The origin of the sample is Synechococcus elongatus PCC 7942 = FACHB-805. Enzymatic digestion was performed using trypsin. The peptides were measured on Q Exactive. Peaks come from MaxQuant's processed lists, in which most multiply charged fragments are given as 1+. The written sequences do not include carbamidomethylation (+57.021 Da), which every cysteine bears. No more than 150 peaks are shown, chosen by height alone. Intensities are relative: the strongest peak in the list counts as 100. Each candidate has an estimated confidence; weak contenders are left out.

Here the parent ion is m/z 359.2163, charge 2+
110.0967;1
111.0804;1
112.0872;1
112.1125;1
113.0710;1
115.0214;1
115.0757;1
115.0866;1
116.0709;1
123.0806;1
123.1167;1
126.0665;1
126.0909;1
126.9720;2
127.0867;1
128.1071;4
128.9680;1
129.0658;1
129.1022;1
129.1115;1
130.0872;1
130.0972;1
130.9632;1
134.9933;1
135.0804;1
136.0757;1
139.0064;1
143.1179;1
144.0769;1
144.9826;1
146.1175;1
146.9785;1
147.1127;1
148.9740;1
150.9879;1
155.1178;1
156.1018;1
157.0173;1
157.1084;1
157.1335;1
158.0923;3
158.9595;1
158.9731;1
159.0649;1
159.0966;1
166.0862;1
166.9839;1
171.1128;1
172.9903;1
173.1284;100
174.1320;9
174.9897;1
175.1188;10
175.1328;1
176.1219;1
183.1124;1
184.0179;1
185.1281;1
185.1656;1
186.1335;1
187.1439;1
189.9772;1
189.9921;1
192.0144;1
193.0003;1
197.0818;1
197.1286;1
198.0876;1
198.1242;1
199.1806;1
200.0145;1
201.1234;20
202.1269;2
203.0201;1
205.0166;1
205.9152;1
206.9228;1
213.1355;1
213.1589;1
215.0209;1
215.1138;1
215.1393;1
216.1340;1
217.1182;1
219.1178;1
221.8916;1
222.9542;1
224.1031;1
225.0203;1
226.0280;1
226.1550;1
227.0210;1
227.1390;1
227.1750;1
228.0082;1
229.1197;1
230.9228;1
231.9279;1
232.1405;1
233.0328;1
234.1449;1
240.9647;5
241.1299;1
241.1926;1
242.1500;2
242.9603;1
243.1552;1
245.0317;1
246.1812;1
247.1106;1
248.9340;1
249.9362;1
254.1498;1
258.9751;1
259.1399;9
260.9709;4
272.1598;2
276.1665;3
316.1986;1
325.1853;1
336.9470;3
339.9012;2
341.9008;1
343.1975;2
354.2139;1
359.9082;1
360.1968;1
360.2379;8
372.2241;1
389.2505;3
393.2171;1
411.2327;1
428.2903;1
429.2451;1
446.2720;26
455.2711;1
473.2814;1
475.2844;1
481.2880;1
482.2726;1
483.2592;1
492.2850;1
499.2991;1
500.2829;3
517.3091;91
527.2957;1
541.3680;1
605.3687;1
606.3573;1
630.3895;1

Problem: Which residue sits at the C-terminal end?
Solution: Arginine (R)

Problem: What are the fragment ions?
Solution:
a2 173.13
y5 517.31
y4 446.27
b2 201.12
y1 175.12
y2-NH3 259.14
a2 iso1 174.13
y2 276.17
y5-NH3 500.28
y1-NH3 158.09
y3 389.25
b2 iso1 202.13
int(LAG) 242.15
b3 272.16
int(AGLT) 343.20
y3-NH3 372.22
int(LA-CO) 157.13
y4-NH3 429.25
y6 630.39
y5-H2O 499.30
int(LT) 215.14
b3-H2O 254.15
int(LA) 185.13
int(GL-CO) 143.12
imm R-NH3 112.09
int(GL) 171.11
int(LT-H2O) 197.13
int(AG) 129.07
int(LT-CO) 187.14
y1 iso1 176.12
b2-H2O 183.11
y1-H2O 157.11
int(LAG) iso1 243.16
int(LA) iso1 186.13

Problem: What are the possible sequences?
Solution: SLAGLTR (high, 99%)

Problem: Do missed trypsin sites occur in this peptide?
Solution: No missed sites.

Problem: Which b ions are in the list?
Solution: b2 and b3.

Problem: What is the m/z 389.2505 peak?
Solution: Ion y3 is the peak at m/z 389.2505: the last 3 residues (LTR), charge 1+.

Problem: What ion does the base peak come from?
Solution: m/z 173.1284, ion a2, the first 2 residues (SL), charge 1+, minus CO.